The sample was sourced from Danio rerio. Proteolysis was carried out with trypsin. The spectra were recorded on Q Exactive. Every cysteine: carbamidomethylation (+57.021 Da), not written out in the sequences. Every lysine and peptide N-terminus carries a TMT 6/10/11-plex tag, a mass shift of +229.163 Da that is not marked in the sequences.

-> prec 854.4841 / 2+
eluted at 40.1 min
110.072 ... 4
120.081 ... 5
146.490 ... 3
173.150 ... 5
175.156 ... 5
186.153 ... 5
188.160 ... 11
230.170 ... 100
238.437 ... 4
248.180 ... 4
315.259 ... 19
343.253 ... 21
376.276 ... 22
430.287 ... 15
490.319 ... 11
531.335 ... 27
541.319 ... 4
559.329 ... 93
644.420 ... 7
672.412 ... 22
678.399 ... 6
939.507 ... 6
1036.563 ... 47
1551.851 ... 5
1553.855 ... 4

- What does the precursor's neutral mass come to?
  The value is 1706.954 Da, the product of (m/z − 1.00728) and 2.

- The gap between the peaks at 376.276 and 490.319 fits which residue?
  The difference is 114.043, which corresponds to asparagine (N), residue mass 114.043.

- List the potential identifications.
  ISEIPFNSTNK, probability 99%

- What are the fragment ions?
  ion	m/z
cleaved tag	230.170
b3+	559.329
y7+	1036.563
a3+	531.335
b4+	672.412
y1+	376.276
b1+	343.253
a1+	315.259
b2+	430.287
y2+	490.319
a4+	644.420
y6+	939.507
y4+	678.399
imm. F	120.081
b3-H2O+	541.319

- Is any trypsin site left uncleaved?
  There are none.